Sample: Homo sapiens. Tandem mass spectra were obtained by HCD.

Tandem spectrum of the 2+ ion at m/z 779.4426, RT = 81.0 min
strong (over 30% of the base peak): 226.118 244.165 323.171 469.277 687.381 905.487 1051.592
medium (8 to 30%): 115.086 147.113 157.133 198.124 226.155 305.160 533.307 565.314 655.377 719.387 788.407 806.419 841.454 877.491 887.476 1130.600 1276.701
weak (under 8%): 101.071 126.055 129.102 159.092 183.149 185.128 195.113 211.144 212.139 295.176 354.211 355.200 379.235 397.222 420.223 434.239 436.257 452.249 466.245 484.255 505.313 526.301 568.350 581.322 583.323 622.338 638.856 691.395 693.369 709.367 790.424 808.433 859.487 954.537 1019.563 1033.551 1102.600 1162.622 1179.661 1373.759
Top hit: ALPPQPLWSVPQPK
Match probability: 99%
Runners-up: none
Modifications: none | Calculated monoisotopic mass: 1556.8715 Da | Precursor error: -0.5 ppm | Backbone bonds with an ion: 11 of 13 | Source protein: Beta-casein (CSN2, P05814) | Species: Homo sapiens | Residues whose order the peaks leave open: A1-L2, P11-Q12
Assigned peaks: 101.071: Q immonium, 129.102: y1-H2O, 147.113: y1, 157.133: a2, 159.092: W immonium, 183.149: internal LP-CO, 185.128: b2, 195.113: internal PP, 198.124: internal PQ-CO, 211.144: internal LP, 226.118: internal PQ, 226.155: y2-H2O, 244.165: y2, 323.171: internal PPQ, 354.211: y3-H2O, 355.200: y3-NH3, 379.235: b4, 397.222: internal PLW, 420.223: internal PPQP, 436.257: internal LPPQ, 452.249: y4-NH3, 469.277: y4, 484.255: internal PLWS, 526.301: y9++, 533.307: internal PPQPL, 568.350: y5, 581.322: y10-H2O++, 583.323: internal PLWSV, 622.338: internal PQPLW, 638.856: y11++, 655.377: y6, 687.381: y12++, 709.367: internal PQPLWS, 719.387: internal PPQPLW, 841.454: y7, 954.537: y8, 1051.592: y9, 1162.622: y10-NH3, 1179.661: y10, 1276.701: y11, 1373.759: y12